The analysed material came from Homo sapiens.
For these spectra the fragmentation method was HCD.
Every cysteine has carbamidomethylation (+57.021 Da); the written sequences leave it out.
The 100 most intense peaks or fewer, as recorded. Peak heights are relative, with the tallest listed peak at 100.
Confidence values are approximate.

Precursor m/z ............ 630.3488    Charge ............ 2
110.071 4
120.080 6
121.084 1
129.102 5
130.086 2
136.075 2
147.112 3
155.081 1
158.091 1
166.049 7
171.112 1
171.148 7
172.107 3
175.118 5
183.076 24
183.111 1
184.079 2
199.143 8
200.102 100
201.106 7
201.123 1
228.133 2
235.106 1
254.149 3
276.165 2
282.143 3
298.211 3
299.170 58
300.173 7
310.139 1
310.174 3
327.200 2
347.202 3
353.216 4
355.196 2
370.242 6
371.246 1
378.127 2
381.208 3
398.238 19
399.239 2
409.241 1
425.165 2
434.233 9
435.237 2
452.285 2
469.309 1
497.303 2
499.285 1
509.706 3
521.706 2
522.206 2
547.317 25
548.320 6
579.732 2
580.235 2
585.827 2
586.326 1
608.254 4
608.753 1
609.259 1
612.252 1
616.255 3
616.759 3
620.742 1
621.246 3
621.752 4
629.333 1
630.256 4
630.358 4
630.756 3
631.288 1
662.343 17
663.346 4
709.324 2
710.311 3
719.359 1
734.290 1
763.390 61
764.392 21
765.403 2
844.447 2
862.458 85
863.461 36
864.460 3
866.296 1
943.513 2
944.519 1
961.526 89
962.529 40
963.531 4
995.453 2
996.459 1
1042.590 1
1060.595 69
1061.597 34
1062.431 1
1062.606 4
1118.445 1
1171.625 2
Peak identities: 175.118 (y1+ +R) | 276.165 (y2+ +T) | 347.202 (y3+ +A) | 434.233 (y4+ +S) | 547.317 (y5+ +L) | 662.343 (y6+ +D) | 763.390 (y7+ +T) | 862.458 (y8+ +V) | 961.526 (y9+ +V) | 1060.595 (y10+ +V) | 200.102 (b2+ +AQ) | 299.170 (b3+ +V) | 398.238 (b4+ +V) | 497.303 (b5+ +V) | 158.091 (y1-NH3+) | 844.447 (y8-H2O+) | 943.513 (y9-H2O+) | 1042.590 (y10-H2O+) | 1171.625 (y11-NH3+) | 585.827 (y11-H2O++) | 183.076 (b2-NH3+) | 282.143 (b3-NH3+) | 381.208 (b4-NH3+) | 172.107 (a2+) | 370.242 (a4+) | 469.309 (a5+) | 171.148 (internal VV-CO) | 183.111 (internal VT-H2O) | 199.143 (internal VV) | 201.123 (internal VT) | 228.133 (internal QV) | 298.211 (internal VVV) | 327.200 (internal QVV) | 184.079 (b2-NH3+ iso1) | 201.106 (b2+ iso1) | 300.173 (b3+ iso1) | 371.246 (a4+ iso1) | 399.239 (b4+ iso1) | 435.237 (y4+ iso1) | 548.320 (y5+ iso1) | 586.326 (y11-H2O++ iso1) | 663.346 (y6+ iso1) | 764.392 (y7+ iso1) | 863.461 (y8+ iso1) | 864.460 (y8+ iso2) | 944.519 (y9-H2O+ iso1) | 962.529 (y9+ iso1) | 963.531 (y9+ iso2) | 1061.597 (y10+ iso1) | 1062.606 (y10+ iso2)
Leading candidate: AQVVVTDLSATR - confident, 99%
Mods: none | Formula: C53H94N16O19 | Bond coverage: 10 of 11 | From protein: Sorbitol dehydrogenase (SORD, Q00796) | Residues: 198-209